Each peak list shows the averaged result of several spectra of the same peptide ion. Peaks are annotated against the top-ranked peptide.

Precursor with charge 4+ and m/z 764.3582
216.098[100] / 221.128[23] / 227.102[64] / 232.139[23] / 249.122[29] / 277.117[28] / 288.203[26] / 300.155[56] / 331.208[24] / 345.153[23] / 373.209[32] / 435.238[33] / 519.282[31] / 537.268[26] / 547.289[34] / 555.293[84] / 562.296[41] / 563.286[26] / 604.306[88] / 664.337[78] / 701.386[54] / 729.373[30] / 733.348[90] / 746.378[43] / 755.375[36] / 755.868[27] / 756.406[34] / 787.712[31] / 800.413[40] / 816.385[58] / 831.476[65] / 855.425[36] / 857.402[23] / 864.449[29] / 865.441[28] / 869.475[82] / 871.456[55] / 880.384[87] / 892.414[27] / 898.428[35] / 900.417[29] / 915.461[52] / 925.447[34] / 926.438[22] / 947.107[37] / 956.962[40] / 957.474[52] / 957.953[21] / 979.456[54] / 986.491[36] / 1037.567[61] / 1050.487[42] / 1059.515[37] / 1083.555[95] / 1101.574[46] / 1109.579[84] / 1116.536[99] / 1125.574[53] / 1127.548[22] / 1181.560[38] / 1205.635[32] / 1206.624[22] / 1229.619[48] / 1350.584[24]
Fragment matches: y2 232.139, y3 331.208, y5 547.289, y6 604.306, y7 733.348, y8 880.384, y9 979.456, y10 1050.487, y13 1350.584, y17²⁺ 900.417, y18²⁺ 956.962, y22³⁺ 787.712, y26³⁺ 947.107, b2 216.098, y8-CH4SO 816.385, y9-CH4SO 915.461, y10-CH4SO 986.491, b3-H2O 345.153, int. TTP 300.155, int. PDHVL 562.296, y18²⁺ iso1 957.474
Match: NTFETTPDHVLSAYKDNAAVM[Oxidation]EGSEVGR [confident]
Modifications: oxidation on M21
Molecular formula: C129H200N36O48S
Theoretical neutral mass: 3053.4036 Da
Bonds covered: 13 of 27
Protein's organism: Escherichia coli
Stretches of unproven order: N1-T2, F3-T6, P7-V10, S12-K15, D16-A18, S24-E25, G27-R28

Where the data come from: Source organism: Escherichia coli. The peptide ions were fragmented by HCD.